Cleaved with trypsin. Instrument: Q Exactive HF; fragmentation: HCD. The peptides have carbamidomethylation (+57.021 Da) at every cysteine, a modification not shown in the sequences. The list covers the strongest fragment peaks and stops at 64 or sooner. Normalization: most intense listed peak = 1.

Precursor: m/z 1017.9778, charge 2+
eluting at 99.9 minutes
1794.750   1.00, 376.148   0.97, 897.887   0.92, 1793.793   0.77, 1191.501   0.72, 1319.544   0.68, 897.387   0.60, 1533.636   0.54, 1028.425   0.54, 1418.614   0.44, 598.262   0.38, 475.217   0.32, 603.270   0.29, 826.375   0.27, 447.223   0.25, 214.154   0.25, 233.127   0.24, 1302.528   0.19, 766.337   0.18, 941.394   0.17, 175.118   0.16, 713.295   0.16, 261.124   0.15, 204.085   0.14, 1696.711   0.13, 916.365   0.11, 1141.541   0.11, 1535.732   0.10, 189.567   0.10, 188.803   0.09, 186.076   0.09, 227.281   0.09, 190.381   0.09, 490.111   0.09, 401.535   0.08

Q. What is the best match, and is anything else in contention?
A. {"KIPYDVQYSDIDYMER": "99%"}

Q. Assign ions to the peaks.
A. 175.118 [y1]; 233.127 [internal PY-CO]; 261.124 [internal PY]; 376.148 [internal PYD]; 475.217 [internal PYDV]; 598.262 [y4]; 603.270 [internal PYDVQ]; 713.295 [y5]; 766.337 [internal PYDVQY]; 826.375 [y6]; 897.387 [y14++]; 897.887 [y14++ M+1]; 941.394 [y7]; 1028.425 [y8]; 1191.501 [y9]; 1302.528 [y10-NH3]; 1319.544 [y10]; 1418.614 [y11]; 1533.636 [y12]; 1696.711 [y13]; 1793.793 [y14]

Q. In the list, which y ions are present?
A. y1, y4, y5, y6, y7, y8, y9, y10, y11, y12, y13 and y14.

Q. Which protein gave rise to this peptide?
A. Sucrase-isomaltase, intestinal (Mgam, A0A571BF69, Mus musculus), residues 3033 to 3048.